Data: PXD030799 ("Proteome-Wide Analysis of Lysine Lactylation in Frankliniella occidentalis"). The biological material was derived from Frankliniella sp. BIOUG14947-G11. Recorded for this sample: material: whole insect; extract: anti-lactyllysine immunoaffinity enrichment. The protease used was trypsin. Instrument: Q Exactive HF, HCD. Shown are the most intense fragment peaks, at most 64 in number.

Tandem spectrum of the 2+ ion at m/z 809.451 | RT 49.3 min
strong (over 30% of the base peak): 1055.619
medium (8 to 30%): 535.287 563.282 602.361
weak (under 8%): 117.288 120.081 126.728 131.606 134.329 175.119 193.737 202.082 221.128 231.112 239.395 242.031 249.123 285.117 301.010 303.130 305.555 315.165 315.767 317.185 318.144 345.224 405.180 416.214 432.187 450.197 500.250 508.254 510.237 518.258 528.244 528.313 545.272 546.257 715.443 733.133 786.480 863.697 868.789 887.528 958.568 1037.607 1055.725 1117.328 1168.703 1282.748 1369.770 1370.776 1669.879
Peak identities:
1055.619,y10
563.282,b5
535.287,a5
602.361,y5
528.313,y10++
887.528,y8
450.197,b4
249.123,b2
202.082,internal SN
120.081,immonium F
786.480,y7
715.443,y6
1168.703,y11
545.272,b5-H2O
546.257,b5-NH3
432.187,b4-H2O
416.214,internal TSNL
221.128,a2
315.165,internal SNL
303.130,internal TSN
318.144,b3-H2O
1282.748,y12
958.568,y9
1370.776,y13 isotope
175.119,y1
1369.770,y13
1037.607,y10-H2O
231.112,b2-H2O
345.224,y3
285.117,internal TSN-H2O
Peptide call: FTSNLPATAIGK[+72.0211]GIR, probability 0.90
Modified residues: lactylation on K12; Chemical formula: C72H120N20O22; Share of listed intensity explained: 82%; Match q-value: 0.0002; Source protein: Large ribosomal subunit protein eL33 (LOC113211907, A0A6J1SZG9); Location: 122-136; Observed mass: 1616.887 Da